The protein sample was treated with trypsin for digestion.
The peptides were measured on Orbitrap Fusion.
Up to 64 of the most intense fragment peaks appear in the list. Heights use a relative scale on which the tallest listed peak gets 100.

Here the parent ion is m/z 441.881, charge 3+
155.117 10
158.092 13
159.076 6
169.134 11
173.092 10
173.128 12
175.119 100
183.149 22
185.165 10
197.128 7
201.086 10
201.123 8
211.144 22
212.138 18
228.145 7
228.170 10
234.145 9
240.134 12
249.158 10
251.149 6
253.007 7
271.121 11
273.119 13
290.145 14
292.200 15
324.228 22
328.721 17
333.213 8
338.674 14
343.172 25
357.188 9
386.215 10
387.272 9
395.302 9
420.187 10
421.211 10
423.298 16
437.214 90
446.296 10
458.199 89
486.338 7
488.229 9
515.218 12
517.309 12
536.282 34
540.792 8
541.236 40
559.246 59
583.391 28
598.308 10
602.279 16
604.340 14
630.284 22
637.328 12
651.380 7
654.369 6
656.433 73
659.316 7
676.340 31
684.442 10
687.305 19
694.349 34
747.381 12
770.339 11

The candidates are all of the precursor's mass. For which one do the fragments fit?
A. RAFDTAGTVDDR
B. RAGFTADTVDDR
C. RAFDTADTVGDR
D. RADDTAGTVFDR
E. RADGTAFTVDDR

D, namely RADDTAGTVFDR.

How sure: near certain, 99%
Interpreted peaks: {"y1-NH3": 158.092, "internal GT": 159.076, "internal TA": 173.092, "internal TV-CO": 173.128, "y1": 175.119, "internal TV": 201.123, "b2": 228.145, "b5-H2O²⁺": 271.121, "y2-NH3": 273.119, "y2": 290.145, "y6-H2O²⁺": 338.674, "b3": 343.172, "y3-NH3": 420.187, "y3": 437.214, "b4": 458.199, "y4": 536.282, "b5-H2O": 541.236, "b5": 559.246, "b6": 630.284, "y5": 637.328, "y6-H2O": 676.340, "b7": 687.305, "y6": 694.349, "y7-H2O": 747.381, "b8-H2O": 770.339}